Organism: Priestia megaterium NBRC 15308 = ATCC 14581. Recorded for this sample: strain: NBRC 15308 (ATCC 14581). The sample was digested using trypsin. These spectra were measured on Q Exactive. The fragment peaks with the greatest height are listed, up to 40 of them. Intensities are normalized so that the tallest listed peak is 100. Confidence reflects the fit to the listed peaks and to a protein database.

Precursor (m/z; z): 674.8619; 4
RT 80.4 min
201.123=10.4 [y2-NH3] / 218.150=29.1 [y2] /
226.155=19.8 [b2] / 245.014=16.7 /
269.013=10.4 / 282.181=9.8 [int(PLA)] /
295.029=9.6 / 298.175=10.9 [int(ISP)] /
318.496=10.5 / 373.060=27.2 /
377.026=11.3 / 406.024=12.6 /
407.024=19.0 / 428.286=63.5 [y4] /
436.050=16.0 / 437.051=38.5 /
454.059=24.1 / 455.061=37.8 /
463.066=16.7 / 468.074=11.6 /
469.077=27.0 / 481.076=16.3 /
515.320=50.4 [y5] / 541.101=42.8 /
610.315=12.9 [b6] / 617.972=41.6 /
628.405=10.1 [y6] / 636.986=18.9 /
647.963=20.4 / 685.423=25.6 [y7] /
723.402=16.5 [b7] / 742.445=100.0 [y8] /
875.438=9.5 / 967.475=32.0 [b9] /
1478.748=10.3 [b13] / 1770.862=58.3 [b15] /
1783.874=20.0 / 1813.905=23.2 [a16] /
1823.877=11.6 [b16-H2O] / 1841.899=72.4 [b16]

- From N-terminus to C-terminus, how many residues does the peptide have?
  Its length is 25 residues.

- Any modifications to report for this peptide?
  None to report.

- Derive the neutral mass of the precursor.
  Multiplying (m/z − 1.00728) by 4 gives a neutral mass of 2695.418 Da.

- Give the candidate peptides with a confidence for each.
  KPSPEALEDLQNRYEAIGGISPLAK (almost certain)

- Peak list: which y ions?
  y2, y4, y5, y6, y7 and y8.